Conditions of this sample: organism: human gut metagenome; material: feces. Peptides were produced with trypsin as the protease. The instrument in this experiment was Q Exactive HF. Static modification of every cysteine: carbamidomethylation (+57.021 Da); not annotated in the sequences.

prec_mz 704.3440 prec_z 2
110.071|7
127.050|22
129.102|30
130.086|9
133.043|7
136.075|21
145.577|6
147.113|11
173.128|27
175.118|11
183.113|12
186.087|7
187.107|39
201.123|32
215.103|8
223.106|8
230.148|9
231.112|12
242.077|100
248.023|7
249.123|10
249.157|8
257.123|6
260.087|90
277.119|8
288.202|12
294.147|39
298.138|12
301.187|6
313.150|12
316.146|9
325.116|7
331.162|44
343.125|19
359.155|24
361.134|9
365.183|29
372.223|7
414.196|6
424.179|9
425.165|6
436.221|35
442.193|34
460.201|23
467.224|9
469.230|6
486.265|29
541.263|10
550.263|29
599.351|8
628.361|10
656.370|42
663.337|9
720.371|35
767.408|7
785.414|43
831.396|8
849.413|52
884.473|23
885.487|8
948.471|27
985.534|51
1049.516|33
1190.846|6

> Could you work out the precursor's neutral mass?
Neutral mass: 1406.673 Da; formula: (m/z − 1.00728) × 2.

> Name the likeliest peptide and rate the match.
GSDVTVEGINAAM(+15.99)K
Certainty: secure

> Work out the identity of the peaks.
{"y1": 147.113, "y2": 294.147, "y3": 365.183, "y4": 436.221, "y5": 550.263, "y6": 663.337, "y7": 720.371, "y8": 849.413, "y9": 948.471, "y10": 1049.516, "b3": 260.087, "b4": 359.155, "b5": 460.201, "y1-H2O": 129.102, "y1-NH3": 130.086, "y2-CH4SO": 230.148, "y2-NH3": 277.119, "y3-CH4SO": 301.187, "y4-CH4SO": 372.223, "y5-CH4SO": 486.265, "y6-CH4SO": 599.351, "y7-CH4SO": 656.370, "y8-CH4SO": 785.414, "y8-H2O": 831.396, "b2-H2O": 127.050, "b3-H2O": 242.077, "b5-H2O": 442.193, "b6-H2O": 541.263, "a4": 331.162, "VT-CO internal": 173.128, "VT-H2O internal": 183.113, "NA internal": 186.087, "DV-CO internal": 187.107, "VT internal": 201.123, "DV internal": 215.103, "NAA internal": 257.123, "EGIN internal": 414.196}